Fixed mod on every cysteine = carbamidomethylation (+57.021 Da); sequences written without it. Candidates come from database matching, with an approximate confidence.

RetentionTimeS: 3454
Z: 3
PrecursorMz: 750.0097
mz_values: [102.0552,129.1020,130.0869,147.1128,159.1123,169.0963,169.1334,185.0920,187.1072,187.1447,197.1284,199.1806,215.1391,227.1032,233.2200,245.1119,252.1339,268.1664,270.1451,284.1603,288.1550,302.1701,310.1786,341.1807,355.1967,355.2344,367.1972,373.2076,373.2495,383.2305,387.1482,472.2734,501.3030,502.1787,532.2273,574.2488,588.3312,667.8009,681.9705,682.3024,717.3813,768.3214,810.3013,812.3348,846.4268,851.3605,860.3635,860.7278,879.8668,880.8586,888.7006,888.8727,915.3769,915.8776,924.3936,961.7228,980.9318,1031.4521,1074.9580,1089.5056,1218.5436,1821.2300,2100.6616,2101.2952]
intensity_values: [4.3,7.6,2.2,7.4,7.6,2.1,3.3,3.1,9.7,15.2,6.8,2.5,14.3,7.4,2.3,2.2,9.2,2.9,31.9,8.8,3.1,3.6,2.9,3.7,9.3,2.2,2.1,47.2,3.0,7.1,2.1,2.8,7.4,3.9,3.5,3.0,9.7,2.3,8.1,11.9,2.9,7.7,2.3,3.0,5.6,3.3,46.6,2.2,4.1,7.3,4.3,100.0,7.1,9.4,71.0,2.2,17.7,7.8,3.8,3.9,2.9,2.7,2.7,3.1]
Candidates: {"VSTLAGPSSDDENEEESKPEK": "almost certain, 99%"}
PTMs: none
Chemical formula: C91H146N24O42
Error: +2.1 ppm
Intensity explained: 84%
Cleavages seen: 14 of 20
Protein's organism: Homo sapiens
Residues whose order the peaks leave open: V1-S2, P7-S8, S9-D11, N13-E14, P19-E20
Ion assignments:
147.11 y1
373.21 y3
501.30 y4
588.33 y5
717.38 y6
846.43 y7
1089.51 y9
1218.54 y10
768.32 y13 2+
860.36 y15 2+
888.87 y16 2+
924.39 y17 2+
980.93 y18 2+
1031.45 y19 2+
187.11 b2
288.16 b3
472.27 b5
129.10 y1-H2O
130.09 y1-NH3
355.20 y3-H2O
851.36 y15-H2O 2+
879.87 y16-H2O 2+
915.38 y17-H2O 2+
915.88 y17-NH3 2+
169.10 b2-H2O
270.15 b3-H2O
383.23 b4-H2O
159.11 a2
185.09 int. PS
187.14 int. TL-CO
197.13 int. TL-H2O
215.14 int. TL
227.10 int. PE
284.16 int. STL-H2O
302.17 int. STL
387.15 int. PSSD
502.18 int. ENEE
102.06 E immonium

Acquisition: The sample was sourced from Homo sapiens. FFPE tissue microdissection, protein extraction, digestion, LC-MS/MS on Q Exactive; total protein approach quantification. The digestion used trypsin. These are HCD spectra.